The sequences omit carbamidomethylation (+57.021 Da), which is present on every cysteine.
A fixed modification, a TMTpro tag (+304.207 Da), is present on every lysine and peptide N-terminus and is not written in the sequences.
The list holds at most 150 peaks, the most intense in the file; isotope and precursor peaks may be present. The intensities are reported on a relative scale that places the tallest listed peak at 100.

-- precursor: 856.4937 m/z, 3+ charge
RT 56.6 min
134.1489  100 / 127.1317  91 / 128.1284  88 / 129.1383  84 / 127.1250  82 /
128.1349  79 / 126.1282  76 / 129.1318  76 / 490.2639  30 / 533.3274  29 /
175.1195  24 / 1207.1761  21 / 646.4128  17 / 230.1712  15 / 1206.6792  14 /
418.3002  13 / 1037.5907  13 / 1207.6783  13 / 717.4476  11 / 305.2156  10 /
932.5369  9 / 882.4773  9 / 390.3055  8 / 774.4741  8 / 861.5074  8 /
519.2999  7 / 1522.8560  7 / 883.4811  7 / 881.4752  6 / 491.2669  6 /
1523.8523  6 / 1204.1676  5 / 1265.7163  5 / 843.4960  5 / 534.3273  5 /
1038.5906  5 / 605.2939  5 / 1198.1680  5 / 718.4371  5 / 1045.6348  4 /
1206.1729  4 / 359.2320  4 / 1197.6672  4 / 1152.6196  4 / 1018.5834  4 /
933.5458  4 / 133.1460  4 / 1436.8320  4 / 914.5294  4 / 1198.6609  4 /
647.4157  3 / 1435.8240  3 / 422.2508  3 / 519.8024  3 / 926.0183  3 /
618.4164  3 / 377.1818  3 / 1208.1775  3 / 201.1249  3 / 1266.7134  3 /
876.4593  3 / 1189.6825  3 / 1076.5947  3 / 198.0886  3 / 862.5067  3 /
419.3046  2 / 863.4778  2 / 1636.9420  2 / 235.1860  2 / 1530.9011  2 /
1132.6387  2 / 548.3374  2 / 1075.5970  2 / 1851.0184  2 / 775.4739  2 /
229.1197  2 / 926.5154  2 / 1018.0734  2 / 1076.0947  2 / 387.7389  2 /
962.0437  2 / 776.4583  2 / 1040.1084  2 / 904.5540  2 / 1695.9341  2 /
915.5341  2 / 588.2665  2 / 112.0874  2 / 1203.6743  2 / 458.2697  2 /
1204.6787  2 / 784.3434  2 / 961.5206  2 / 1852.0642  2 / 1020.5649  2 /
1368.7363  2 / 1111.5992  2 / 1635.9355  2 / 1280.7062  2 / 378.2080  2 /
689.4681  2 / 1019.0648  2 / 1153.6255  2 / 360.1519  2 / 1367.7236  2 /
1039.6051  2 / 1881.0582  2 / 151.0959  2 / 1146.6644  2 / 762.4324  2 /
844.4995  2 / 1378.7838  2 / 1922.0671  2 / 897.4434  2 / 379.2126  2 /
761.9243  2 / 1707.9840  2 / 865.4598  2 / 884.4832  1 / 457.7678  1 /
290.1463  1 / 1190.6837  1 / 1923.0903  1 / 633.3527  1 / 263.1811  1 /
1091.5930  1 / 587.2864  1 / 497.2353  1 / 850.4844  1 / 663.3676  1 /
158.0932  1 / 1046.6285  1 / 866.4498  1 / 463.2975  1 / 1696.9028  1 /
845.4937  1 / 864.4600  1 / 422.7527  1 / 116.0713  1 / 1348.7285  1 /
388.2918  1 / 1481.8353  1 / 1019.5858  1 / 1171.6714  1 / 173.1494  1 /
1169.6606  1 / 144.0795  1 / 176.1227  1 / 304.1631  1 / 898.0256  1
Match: IDLAGSALSGILDKDLSDR [0.99]
Chemical formula: C99[13C]14H193N25[15N]4O37; Monoisotopic mass: 2566.4463 Da; Precursor error: +5.0 ppm; Bond coverage: 18 of 18; Source protein: SH3 domain-containing kinase-binding protein 1 (Sh3kbp1, Q8R550); Protein positions: 483-501; Organism: Mus musculus; Order taken from the database: none
Annotation: [(175.1195, "y1+ +R"), (290.1463, "y2+ +D"), (377.1818, "y3+ +S"), (490.2639, "y4+ +L"), (605.2939, "y5+ +D"), (1037.5907, "y6+ +K"), (519.2999, "y6++"), (1152.6196, "y7+ +D"), (1265.7163, "y8+ +L"), (633.3527, "y8++"), (1378.7838, "y9+ +I"), (1435.8240, "y10+ +G"), (1522.8560, "y11+ +S"), (761.9243, "y11++"), (1635.9355, "y12+ +L"), (1851.0184, "y15+ +GSA"), (926.0183, "y15++"), (1922.0671, "y16+ +A"), (961.5206, "y16++"), (1018.0734, "y17++ +L"), (1075.5970, "y18++ +D"), (418.3002, "b1+ +I"), (533.3274, "b2+ +D"), (646.4128, "b3+ +L"), (717.4476, "b4+ +A"), (774.4741, "b5+ +G"), (861.5074, "b6+ +S"), (932.5369, "b7+ +A"), (1045.6348, "b8+ +L"), (1132.6387, "b9+ +S"), (1189.6825, "b10+ +G"), (1530.9011, "b13+ +ILD"), (158.0932, "y1-NH3+"), (360.1519, "y3-NH3+"), (587.2864, "y5-H2O+"), (588.2665, "y5-NH3+"), (1020.5649, "y6-NH3+"), (843.4960, "b6-H2O+"), (914.5294, "b7-H2O+"), (1171.6714, "b10-H2O+"), (390.3055, "a1+"), (618.4164, "a3+"), (850.4844, "p-H2O+++"), (201.1249, "int(LS)"), (229.1197, "int(DL)"), (548.3374, "int(DK)"), (663.3676, "int(DKD)"), (112.0874, "imm R-NH3"), (305.2156, "intact tag"), (126.1282, "reporter ion"), (127.1250, "reporter ion"), (127.1317, "reporter ion"), (128.1284, "reporter ion"), (128.1349, "reporter ion"), (129.1318, "reporter ion"), (129.1383, "reporter ion"), (133.1460, "reporter ion"), (134.1489, "reporter ion"), (176.1227, "y1+ iso1"), (419.3046, "b1+ iso1"), (491.2669, "y4+ iso1"), (519.8024, "y6++ iso1"), (534.3273, "b2+ iso1"), (647.4157, "b3+ iso1"), (762.4324, "y11++ iso1"), (775.4739, "b5+ iso1"), (844.4995, "b6-H2O+ iso1"), (862.5067, "b6+ iso1"), (915.5341, "b7-H2O+ iso1"), (926.5154, "y15++ iso1"), (933.5458, "b7+ iso1"), (1018.5834, "y17++ iso1"), (1038.5906, "y6+ iso1"), (1076.0947, "y18++ iso1"), (1076.5947, "y18++ iso2"), (1153.6255, "y7+ iso1"), (1190.6837, "b10+ iso1"), (1266.7134, "y8+ iso1"), (1436.8320, "y10+ iso1"), (1523.8523, "y11+ iso1"), (1636.9420, "y12+ iso1")]

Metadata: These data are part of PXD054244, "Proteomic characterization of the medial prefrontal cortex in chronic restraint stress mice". The sample is from Mus musculus. Proteins were cut into peptides with trypsin. Data were collected on Orbitrap Fusion Lumos.